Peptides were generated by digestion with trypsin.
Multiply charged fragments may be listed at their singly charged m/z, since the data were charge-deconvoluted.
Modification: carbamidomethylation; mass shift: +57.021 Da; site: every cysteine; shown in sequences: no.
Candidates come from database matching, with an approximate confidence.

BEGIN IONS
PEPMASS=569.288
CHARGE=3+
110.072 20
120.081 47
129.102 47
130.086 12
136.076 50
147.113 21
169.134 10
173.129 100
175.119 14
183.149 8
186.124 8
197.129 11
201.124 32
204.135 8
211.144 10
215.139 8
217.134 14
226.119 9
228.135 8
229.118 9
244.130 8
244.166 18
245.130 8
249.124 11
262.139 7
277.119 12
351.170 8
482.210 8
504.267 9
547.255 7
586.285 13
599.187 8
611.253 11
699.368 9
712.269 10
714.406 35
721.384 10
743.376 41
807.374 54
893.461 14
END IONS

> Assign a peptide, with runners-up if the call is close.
{"SLIDNDKIPVEMM[+15.9949]GK": "85%", "SLIDNDKIPVEM[+15.9949]MGK": "15%"}

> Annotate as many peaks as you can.
- y1-18, 129.102
- y1-17, 130.086
- y1, 147.113
- a2, 173.129
- y2-18, 186.124
- b2, 201.124
- y2, 204.135
- y3, 351.170
- y4, 482.210
- y5-64, 547.255
- y5, 611.253
- y7-64, 743.376
- y7, 807.374